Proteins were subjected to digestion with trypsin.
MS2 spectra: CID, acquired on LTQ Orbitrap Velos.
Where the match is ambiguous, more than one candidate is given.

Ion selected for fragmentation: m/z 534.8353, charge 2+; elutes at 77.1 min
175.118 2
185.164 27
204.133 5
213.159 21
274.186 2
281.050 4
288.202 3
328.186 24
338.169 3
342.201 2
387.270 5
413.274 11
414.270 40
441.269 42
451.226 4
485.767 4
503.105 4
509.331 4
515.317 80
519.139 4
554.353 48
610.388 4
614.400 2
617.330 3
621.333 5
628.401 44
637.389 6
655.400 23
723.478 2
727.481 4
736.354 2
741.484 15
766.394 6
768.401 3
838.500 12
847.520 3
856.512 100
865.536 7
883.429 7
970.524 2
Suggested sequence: VIDLLTPIGK - near certain
Mods: none
Elemental formula: C50H89N11O14
Calculated mass: 1067.6590 Da
Matched intensity: 88%
Cleavages seen: 6 of 9
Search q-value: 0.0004
Observed mass: 1067.656 Da
Residues the ladder does not order: V1-I2, P7-I8, G9-K10
Identified fragments:
185.164 a_2
204.133 y_2
213.159 b_2
328.186 b_3
342.201 IDL internal
413.274 a_4
414.270 y_4
441.269 b_4
515.317 y_5
554.353 b_5
610.388 y_6-H2O
628.401 y_6
637.389 b_6-H2O
655.400 b_6
723.478 y_7-H2O
741.484 y_7
838.500 y_8-H2O
847.520 b_8-H2O
856.512 y_8
865.536 b_8